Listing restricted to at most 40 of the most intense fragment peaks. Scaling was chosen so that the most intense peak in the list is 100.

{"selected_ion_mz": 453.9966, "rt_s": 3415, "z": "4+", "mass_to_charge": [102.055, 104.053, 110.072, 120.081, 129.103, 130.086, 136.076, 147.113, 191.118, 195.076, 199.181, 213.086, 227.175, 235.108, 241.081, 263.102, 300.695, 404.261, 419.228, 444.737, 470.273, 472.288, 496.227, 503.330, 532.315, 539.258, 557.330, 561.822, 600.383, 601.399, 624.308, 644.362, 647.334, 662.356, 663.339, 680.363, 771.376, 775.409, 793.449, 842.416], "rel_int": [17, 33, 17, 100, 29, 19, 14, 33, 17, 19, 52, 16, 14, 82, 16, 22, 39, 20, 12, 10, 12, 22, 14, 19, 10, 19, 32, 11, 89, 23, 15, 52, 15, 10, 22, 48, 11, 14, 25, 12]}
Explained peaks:
102.055  a1
110.072  immonium H
120.081  immonium F
129.103  y1-18
130.086  y1-17
147.113  y1
241.081  b2-18
300.695  y5^2
404.261  y3
503.330  y4
561.822  y10^2
600.383  y5
Proposed peptides:
* EEAFTIHGTNLPVTRK 90%
Modifications: none
Monoisotopic mass: 1811.9530 Da
Error: +2.4 ppm
Share of listed intensity explained: 39%
Backbone bonds with an ion: 5 of 15
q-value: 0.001
Protein: Laminin subunit alpha-2 (Lama2, Q60675)
Order not fixed by the main ion series: E1-I6, H7-L11, T14-R15

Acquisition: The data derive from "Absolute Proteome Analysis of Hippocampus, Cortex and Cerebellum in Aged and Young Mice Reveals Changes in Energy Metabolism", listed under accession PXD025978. Species: Mus musculus. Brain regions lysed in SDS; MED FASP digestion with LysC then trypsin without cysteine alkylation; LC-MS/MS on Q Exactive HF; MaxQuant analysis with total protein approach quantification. Sample conditions: strain: C57BL/10J; extract: SDS lysate, MED FASP LysC and trypsin digest. The proteins had been digested by trypsin. The instrument was Q Exactive HF, and the fragmentation method was HCD.